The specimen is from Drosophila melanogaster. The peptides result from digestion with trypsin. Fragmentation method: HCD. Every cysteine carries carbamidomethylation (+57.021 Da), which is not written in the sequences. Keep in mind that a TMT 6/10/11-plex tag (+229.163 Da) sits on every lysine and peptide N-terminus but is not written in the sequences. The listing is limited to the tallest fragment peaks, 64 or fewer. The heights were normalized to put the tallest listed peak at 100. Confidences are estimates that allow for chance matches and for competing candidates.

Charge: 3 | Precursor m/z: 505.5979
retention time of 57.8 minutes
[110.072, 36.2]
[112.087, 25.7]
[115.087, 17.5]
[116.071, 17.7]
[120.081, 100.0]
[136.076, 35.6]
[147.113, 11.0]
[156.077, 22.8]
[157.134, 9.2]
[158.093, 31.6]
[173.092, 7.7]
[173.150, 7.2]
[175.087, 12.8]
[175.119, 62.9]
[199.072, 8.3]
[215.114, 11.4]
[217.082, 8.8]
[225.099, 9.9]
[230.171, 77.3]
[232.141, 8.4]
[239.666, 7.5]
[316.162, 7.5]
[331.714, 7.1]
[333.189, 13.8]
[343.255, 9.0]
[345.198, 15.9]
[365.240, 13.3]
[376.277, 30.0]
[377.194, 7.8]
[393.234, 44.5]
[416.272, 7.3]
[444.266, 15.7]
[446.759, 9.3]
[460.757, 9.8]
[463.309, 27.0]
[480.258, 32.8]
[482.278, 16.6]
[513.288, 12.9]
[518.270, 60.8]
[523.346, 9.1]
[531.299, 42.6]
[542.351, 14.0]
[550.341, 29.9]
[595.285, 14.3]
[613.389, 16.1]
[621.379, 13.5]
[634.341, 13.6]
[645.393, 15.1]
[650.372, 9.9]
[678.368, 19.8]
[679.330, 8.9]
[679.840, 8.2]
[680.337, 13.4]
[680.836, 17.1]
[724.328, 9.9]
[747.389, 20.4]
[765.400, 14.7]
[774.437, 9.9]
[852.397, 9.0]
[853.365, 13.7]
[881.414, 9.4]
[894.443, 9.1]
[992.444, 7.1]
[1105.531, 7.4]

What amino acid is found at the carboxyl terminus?
Arginine, symbol R.

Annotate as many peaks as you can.
y1 +R 175.119, y2 +G 232.141, y3 +T 333.189, y4 +F 480.258, y5 +D 595.285, y6 +E 724.328, y7 +E 853.365, b1 +Y 393.234, b3^2+ +IR 331.714, b5^2+ +EE 460.757, b6^2+ +D 518.270, y1-17 158.093, y2-17 215.114, y3-17 316.162, y8-17 992.444, y9-17 1105.531, b3-17 645.393, b4-17 774.437, a1 365.240, imm. R-17 112.087, imm. F 120.081, imm. Y 136.076, cleaved tag 230.171

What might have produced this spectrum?
YIREEDFTGR (high)

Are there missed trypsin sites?
1 missed: after R3.

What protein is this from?
Splicing factor Cactin (cactin, Q9VR99), residues 508 to 517 (not unique: other genes encoding it, 1).